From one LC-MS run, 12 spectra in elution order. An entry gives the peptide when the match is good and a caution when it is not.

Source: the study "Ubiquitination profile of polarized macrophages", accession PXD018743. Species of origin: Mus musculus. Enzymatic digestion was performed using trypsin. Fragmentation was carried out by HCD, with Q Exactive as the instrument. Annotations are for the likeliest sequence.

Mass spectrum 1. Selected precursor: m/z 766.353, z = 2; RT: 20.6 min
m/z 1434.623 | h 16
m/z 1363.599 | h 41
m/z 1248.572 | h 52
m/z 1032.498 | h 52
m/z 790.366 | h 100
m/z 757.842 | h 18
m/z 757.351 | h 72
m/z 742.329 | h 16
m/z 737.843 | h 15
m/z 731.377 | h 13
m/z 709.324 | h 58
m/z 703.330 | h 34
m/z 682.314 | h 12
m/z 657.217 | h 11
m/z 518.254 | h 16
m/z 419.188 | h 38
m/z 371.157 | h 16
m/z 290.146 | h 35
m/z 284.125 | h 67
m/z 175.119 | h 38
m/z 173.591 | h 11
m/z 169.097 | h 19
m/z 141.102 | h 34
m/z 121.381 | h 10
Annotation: y1 175.119, y2 290.146, y3 419.188, y4 518.254, y6 703.330, y7 790.366, y8 1032.498, y10 1248.572, y11 1363.599, y11^2+ 682.314, y12 1434.623, b2 169.097, b3 284.125, b4 371.157, b6 742.329, y12-NH3^2+ 709.324, a2 141.102, prec-H2O^2+ 757.351, prec-NH3^2+ 757.842
Potential peptides: {"PADSEK(+114.04)SNAVEDR": "99%"}
Molecular formula: C60H98N20O27; Explained intensity: 92%; Bond coverage: 11 of 12; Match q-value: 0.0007

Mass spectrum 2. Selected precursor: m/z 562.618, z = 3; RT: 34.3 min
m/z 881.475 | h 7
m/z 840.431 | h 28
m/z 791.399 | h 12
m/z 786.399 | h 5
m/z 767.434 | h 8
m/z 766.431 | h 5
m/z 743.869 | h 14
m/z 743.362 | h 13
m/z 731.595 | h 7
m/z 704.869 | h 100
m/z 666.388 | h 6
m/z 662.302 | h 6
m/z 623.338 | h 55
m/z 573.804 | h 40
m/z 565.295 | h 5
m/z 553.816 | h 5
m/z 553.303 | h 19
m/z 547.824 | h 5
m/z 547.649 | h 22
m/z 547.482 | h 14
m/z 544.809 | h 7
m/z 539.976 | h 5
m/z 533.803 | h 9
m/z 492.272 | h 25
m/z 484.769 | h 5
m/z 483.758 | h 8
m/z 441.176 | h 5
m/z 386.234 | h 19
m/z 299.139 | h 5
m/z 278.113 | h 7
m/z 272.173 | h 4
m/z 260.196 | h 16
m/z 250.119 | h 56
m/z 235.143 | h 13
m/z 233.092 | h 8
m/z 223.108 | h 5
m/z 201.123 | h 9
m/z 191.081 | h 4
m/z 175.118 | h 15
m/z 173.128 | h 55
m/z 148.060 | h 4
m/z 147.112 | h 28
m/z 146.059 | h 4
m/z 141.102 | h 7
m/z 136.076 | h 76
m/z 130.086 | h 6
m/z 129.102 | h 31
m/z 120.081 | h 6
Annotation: y1 175.118, y2 272.173, y5^2+ 386.234, y7^2+ 492.272, y8^2+ 573.804, y9^2+ 623.338, y10^2+ 704.869, y11^2+ 786.399, b2 278.113, b3 441.176, y7-NH3^2+ 483.758, y8-NH3^2+ 565.295, a2 250.119, Y immonium 136.076
Potential peptides: {"NYYVYPDK(+114.04)TRPR": "99%"}
Molecular formula: C76H112N22O22; Explained intensity: 51%; Bond coverage: 8 of 11; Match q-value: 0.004; Specificity: one end was not made by the enzyme

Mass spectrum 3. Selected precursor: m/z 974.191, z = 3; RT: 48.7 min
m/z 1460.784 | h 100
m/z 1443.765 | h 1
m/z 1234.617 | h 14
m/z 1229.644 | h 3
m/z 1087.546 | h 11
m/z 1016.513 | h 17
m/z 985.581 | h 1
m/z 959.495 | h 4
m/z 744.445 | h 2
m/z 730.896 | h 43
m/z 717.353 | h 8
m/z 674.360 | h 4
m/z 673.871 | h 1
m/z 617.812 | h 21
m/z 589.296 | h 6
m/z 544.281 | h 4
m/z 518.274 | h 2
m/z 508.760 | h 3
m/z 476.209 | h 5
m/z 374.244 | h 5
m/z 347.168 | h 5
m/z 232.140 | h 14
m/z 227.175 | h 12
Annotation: nothing assigned
Potential peptides: none found

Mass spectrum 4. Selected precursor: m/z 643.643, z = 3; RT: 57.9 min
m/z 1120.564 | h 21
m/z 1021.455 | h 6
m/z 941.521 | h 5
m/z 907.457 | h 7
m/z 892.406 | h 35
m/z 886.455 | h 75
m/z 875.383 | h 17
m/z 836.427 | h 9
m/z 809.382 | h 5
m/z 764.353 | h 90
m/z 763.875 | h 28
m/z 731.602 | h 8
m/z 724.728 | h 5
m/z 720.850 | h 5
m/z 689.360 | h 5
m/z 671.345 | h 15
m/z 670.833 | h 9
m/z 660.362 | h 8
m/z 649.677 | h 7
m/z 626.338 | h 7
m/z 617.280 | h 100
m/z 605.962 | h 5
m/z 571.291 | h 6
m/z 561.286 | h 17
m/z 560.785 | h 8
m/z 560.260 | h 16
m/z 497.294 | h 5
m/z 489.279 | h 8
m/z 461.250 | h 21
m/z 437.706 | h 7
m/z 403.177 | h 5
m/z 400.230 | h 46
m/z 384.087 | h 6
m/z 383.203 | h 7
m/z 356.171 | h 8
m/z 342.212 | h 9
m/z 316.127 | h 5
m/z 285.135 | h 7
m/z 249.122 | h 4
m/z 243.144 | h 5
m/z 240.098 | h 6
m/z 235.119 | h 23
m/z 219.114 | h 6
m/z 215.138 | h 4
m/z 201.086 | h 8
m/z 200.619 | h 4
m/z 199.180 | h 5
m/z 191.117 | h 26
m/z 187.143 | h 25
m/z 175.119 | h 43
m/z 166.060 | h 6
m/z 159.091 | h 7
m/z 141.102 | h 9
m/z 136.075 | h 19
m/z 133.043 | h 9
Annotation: y1 175.119, y3 400.230, y3^2+ 200.619, y4 560.260, y5 617.280, y6 764.353, y7 892.406, y8 1021.455, b2 219.114, b3 461.250, b6 836.427, b7 907.457, y3-NH3 383.203, y7-NH3 875.383, a2 191.117, int EA 201.086, int K(+114.04)V 342.212, int FK(+114.04)V 489.279, C(cam) immonium 133.043
Potential peptides: {"AFK(+114.04)VFEAEQFGC(+57.02)PQR picked at isotope +1": "99%"}
Molecular formula: C86H126N24O25S; Explained intensity: 54%; Bond coverage: 10 of 14; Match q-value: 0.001

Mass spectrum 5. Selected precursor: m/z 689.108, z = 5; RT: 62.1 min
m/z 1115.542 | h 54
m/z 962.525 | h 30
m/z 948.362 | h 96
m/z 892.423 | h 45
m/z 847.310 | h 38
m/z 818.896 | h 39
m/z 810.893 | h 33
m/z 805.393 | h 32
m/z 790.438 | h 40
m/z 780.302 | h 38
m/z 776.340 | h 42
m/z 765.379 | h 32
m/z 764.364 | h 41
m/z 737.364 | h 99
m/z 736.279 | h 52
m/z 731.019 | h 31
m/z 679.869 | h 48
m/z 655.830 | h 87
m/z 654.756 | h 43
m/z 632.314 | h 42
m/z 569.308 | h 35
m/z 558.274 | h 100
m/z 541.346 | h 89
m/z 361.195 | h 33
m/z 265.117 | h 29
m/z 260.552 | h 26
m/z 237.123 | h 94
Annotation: y6 847.310, y7 948.362, y11^2+ 654.756, y12^2+ 736.279, b10^2+ 655.830, b11^2+ 737.364, b12^2+ 818.896, b13^2+ 892.423
Potential peptides: {"DSKQFLKYYHYYFVSYDSSATC(+57.02)DQHC(+57.02)K picked at isotope +1": "90%"}
Molecular formula: C155H214N38O48S2; Explained intensity: 36%; Bond coverage: 8 of 26; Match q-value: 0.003

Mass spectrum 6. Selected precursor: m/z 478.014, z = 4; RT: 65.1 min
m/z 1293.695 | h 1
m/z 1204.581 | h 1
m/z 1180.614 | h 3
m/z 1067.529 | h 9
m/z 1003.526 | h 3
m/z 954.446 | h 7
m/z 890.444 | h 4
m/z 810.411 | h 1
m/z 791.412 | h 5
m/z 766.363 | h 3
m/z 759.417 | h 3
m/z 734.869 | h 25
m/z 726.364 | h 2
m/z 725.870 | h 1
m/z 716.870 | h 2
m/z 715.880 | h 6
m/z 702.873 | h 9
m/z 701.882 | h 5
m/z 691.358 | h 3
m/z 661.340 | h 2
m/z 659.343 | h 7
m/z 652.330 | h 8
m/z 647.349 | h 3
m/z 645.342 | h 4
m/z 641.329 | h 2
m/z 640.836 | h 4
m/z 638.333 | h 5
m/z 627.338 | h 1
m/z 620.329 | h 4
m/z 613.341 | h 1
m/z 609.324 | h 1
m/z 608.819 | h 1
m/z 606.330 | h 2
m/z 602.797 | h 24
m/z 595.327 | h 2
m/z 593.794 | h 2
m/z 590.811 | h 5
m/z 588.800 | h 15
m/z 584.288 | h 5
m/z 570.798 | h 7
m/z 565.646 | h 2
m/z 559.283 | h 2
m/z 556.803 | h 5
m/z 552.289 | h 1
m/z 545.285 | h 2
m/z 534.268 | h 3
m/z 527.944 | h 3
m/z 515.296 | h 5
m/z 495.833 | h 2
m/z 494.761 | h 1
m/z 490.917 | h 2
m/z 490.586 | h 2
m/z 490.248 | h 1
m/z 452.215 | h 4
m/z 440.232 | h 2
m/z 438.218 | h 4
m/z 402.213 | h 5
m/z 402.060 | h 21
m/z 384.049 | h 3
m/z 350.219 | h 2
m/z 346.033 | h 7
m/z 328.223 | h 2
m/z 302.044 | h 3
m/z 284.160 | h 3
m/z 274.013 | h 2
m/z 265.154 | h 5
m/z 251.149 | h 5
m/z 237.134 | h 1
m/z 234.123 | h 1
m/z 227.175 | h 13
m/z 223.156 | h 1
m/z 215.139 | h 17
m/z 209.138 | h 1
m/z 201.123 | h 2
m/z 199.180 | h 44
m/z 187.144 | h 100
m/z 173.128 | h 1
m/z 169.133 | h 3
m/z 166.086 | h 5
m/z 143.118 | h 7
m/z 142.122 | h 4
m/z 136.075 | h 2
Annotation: y1 166.086, y2 265.154, y3 402.213, y4 515.296, y9^2+ 584.288, y10^2+ 640.836, y11^2+ 691.358, y12^2+ 734.869, y12^3+ 490.248, y13^2+ 791.412, y13^3+ 527.944, b2 215.139, b3 328.223, y7-CH4SO 810.411, y9-CH4SO^2+ 552.289, y12-CH4SO^2+ 702.873, y12-H2O^2+ 725.870, y12-NH3^2+ 726.364, y13-CH4SO^2+ 759.417, a2 187.144, int LHV 350.219, y12^3+ iso1 490.586, y12^3+ iso2 490.917
Potential peptides: {"TLLISTLHRPM(+15.99)DLHVF": "98%"}
Molecular formula: C87H141N23O23S; Explained intensity: 42%; Bond coverage: 10 of 15; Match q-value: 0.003; Specificity: one end was not made by the enzyme

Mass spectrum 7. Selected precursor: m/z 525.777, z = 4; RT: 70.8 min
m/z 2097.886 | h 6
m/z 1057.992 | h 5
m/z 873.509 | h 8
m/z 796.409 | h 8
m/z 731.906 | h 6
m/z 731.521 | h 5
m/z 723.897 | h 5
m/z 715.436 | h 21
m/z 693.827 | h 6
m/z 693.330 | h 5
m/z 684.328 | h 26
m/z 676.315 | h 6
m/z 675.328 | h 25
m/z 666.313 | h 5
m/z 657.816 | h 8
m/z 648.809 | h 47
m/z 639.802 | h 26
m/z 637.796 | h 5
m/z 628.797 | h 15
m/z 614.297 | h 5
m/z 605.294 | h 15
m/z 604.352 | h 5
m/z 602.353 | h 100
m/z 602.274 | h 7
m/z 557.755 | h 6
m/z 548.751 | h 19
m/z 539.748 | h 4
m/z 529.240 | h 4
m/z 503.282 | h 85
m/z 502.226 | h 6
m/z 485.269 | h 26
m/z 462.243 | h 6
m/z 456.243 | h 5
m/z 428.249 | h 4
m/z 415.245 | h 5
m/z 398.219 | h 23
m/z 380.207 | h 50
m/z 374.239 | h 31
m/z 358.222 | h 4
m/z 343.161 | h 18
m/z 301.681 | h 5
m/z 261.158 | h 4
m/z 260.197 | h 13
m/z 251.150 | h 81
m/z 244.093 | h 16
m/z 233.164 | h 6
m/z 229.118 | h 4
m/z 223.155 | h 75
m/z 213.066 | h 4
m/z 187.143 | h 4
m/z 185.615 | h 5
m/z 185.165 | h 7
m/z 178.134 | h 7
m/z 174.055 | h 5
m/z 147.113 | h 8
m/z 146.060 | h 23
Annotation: y1 147.113, y2 260.197, y3 374.239, y4 503.282, y5 602.353, y5^2+ 301.681, y6 715.436, y6^2+ 358.222, y8 873.509, b2 251.150, b3 398.219, b10^2+ 557.755, b11^2+ 614.297, b12^2+ 657.816, b13^2+ 693.330, y4-H2O 485.269, y8-H2O^2+ 428.249, b3-H2O 380.207, b10-H2O^2+ 548.751, b11-H2O^2+ 605.294, b12-H2O^2+ 648.809, b13-H2O^2+ 684.328, a2 223.155, int VE 229.118, int IF-CO 233.164, int EN 244.093, int IF 261.158, int VEN 343.161, int LVEN 456.243, b13^2+ iso1 693.827
Potential peptides: {"HIFW(+3.99)GSGSHTLSALVENLK": "80%"}

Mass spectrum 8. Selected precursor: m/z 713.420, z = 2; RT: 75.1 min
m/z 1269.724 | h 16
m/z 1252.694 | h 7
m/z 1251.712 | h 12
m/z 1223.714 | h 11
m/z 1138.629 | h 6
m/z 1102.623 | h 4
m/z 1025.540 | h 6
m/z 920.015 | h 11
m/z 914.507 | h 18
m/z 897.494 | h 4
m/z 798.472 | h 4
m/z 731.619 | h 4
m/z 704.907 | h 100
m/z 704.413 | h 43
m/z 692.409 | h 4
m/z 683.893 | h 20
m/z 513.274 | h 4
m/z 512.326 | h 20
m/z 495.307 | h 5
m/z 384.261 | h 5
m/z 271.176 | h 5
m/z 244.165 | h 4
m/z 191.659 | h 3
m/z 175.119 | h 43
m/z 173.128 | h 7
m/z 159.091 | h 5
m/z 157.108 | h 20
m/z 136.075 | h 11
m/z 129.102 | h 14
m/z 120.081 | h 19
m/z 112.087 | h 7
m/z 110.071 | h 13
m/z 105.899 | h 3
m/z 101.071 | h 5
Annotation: y1 175.119, y11 1269.724, b5 495.307, b8 897.494, b9 1025.540, b9^2+ 513.274, b10 1138.629, b11 1251.712, y1-H2O 157.108, y2-NH3 271.176, y3-NH3 384.261, y4-NH3 512.326, y7-NH3 914.507, y11-NH3 1252.694, a11 1223.714, prec-H2O^2+ 704.413, prec-NH3^2+ 704.907, Q immonium 101.071, R-NH3 immonium 112.087, W immonium 159.091
Potential peptides: {"RPALGW(+31.99)LAQLLR": "85%"}
Molecular formula: C65H108N20O16; Explained intensity: 74%; Bond coverage: 6 of 11; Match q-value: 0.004

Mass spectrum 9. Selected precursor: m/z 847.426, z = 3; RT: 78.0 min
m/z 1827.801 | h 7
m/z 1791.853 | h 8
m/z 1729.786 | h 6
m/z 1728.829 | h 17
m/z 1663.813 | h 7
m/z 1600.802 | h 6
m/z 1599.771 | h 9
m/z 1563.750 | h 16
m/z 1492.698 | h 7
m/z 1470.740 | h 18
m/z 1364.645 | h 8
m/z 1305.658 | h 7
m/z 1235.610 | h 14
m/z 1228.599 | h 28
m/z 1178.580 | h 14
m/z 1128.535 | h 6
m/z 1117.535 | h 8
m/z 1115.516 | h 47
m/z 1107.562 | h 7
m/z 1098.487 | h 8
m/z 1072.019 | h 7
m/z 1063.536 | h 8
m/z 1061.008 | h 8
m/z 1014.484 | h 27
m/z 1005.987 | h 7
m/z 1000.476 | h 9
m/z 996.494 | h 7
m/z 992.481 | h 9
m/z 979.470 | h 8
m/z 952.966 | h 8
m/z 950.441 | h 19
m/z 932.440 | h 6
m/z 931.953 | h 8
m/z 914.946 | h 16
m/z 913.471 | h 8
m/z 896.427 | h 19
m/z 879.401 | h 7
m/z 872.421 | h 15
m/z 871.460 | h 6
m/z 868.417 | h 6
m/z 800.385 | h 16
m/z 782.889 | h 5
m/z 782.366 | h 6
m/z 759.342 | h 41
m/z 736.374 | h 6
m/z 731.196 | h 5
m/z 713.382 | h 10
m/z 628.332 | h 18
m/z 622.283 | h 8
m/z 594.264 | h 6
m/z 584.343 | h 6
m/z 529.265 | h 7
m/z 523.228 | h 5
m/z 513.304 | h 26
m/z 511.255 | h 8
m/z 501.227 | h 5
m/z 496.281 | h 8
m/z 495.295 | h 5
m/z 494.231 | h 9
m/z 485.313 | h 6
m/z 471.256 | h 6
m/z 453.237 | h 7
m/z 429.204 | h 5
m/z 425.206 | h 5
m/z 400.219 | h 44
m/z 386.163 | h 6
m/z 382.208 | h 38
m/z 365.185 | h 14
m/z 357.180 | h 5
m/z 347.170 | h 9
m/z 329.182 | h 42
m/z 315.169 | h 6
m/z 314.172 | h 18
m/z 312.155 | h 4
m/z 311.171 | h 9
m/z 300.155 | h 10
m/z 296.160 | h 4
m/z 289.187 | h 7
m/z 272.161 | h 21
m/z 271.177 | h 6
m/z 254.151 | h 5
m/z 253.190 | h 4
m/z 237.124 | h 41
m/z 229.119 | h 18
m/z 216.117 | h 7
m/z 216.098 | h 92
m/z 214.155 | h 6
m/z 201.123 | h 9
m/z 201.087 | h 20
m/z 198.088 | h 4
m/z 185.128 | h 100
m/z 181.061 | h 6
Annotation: y2 237.124, y3 365.185, y4 494.231, y5 622.283, y6 759.342, y7 872.421, y8 1000.476, y9 1115.516, y10 1228.599, y11 1470.740, y12 1599.771, y12^2+ 800.385, y13 1728.829, y16^2+ 1014.484, y19^2+ 1178.580, b2 185.128, b3 272.161, b4 400.219, b5 513.304, b6 584.343, b7 713.382, y3-H2O 347.170, y9-NH3 1098.487, y16-NH3^2+ 1005.987, b3-H2O 254.151, b4-H2O 382.208, b5-H2O 495.295, b5-NH3 496.281, int SQ-H2O 198.088, int AE 201.087, int LS 201.123, int SQ 216.098, int EV 229.119, int LAE-H2O 296.160, int AEV 300.155, int LSQ-H2O 311.171, int LAE 314.172, int LSQ 329.182, int K(+114.04)ID 471.256, int EEK(+114.04) 501.227, int HQEQ 523.228
Potential peptides: {"ALSQLAEVEEK(+114.04)IDQLHQEQAF": "99%"}
Molecular formula: C110H174N30O39; Explained intensity: 68%; Bond coverage: 18 of 20; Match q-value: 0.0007; Specificity: one end was not made by the enzyme

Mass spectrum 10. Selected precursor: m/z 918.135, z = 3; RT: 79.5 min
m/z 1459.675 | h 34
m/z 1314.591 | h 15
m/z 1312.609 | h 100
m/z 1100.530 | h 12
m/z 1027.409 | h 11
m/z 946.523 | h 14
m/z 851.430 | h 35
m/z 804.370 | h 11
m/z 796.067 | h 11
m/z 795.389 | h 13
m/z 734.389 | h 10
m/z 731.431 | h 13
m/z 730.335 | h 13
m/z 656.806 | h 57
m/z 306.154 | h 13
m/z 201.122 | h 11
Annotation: y8 1100.530, y10 1312.609, y10^2+ 656.806, y11 1459.675, y11^2+ 730.335, y21^3+ 851.430, b2 201.122, b7 734.389, int PAH 306.154
Potential peptides: {"TVPAHVETVVLFFPDVW(+31.99)HC(+57.02)LPTR": "35%"}

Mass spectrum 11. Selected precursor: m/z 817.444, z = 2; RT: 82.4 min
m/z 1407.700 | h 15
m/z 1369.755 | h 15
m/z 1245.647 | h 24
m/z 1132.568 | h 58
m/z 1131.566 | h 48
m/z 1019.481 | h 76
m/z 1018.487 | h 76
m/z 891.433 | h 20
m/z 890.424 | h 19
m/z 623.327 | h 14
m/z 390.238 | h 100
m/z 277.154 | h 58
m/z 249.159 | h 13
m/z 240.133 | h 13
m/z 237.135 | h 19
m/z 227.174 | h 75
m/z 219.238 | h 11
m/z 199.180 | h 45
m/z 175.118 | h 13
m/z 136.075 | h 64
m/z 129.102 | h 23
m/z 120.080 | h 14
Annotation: y1 175.118, y7 890.424, y8 1018.487, y9 1131.566, y11 1407.700, b2 227.174, b3 390.238, a2 199.180, int LY-CO 249.159, int LY 277.154, F immonium 120.080, Y immonium 136.075, y7 iso1 891.433, y8 iso1 1019.481, y9 iso1 1132.568
Potential peptides: {"ILYLIQAW(+31.99)AHAFR": "80%"}

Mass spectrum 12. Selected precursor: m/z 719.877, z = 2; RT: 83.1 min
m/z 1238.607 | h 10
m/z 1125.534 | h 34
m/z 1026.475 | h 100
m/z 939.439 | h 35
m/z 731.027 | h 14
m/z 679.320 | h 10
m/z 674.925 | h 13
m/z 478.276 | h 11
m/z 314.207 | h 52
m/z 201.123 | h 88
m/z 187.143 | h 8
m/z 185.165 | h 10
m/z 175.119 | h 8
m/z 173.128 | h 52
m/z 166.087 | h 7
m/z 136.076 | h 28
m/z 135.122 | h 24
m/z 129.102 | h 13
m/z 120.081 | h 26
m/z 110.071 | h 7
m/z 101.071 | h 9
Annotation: y1 175.119, y4 478.276, y7 939.439, y8 1026.475, y9 1125.534, b2 201.123, b3 314.207, y5-NH3 679.320, a2 173.128, F immonium 120.081
Potential peptides: {"SLLVSGWW(+31.99)GFVR": "65%", "SLLVSGW(+31.99)WGFVR": "25%"}